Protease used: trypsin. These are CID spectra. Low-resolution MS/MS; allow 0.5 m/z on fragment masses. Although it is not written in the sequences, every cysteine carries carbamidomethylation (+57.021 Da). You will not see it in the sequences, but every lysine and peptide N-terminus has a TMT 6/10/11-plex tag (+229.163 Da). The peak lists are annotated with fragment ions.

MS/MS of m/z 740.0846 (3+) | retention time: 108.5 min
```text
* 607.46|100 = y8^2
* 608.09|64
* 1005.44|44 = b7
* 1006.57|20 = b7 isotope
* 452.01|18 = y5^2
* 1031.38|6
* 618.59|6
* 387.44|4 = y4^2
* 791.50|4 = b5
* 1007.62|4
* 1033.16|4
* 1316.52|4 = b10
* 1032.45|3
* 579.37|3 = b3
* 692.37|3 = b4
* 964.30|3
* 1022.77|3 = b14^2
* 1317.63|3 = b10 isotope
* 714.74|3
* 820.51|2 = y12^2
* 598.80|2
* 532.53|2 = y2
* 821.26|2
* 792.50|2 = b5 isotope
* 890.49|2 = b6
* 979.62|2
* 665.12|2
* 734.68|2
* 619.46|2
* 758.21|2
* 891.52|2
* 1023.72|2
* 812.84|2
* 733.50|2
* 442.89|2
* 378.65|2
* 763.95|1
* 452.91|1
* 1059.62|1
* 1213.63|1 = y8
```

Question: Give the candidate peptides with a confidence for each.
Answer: GYELVVDPVDEQLKR
Assignment confidence: firm
Runners-up: -

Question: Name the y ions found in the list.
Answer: y2, y4, y5, y8 and y12.

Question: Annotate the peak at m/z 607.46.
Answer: At m/z 607.46 the ion is y8^2, which denotes the last 8 residues (PVDEQLKR), charge 2+.